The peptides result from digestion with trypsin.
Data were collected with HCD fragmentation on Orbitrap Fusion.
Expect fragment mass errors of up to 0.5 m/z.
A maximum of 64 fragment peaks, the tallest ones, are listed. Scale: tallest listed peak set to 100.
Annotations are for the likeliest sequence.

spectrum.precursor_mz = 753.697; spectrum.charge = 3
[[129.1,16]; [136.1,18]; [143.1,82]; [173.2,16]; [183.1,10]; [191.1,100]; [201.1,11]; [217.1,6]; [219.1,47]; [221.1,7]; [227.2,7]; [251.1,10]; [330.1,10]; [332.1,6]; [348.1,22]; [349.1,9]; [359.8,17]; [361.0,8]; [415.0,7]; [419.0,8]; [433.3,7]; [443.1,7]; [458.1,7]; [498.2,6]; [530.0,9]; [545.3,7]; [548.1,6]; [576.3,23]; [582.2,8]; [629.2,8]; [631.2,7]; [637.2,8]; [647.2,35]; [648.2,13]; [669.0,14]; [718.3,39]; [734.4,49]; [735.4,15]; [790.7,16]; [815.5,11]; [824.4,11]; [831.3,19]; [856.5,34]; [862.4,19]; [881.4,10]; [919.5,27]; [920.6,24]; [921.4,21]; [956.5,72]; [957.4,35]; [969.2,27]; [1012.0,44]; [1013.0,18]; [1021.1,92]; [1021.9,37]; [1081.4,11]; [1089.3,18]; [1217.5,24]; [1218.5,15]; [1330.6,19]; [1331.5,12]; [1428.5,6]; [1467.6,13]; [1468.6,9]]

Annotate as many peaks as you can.
576.3 y5, 647.2 y6, 718.3 y7, 359.8 y7^2, 831.3 y8, 545.3 y10^2, 1217.5 y11, 1330.6 y12, 1467.6 y13, 734.4 y13^2, 790.7 y14^2, 856.5 y15^2, 956.5 y17^2, 1021.1 y18^2, 219.1 b2, 348.1 b3, 419.0 b4, 548.1 b5, 1428.5 b12, 629.2 y6-H2O, 1012.0 y18-H2O^2, 330.1 b3-H2O, 191.1 a2, 648.2 y6 isotope, 1218.5 y11 isotope, 1331.5 y12 isotope, 1468.6 y13 isotope

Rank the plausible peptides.
SMEAEMIHLQEELAASERGK
Reliability: very high, 99%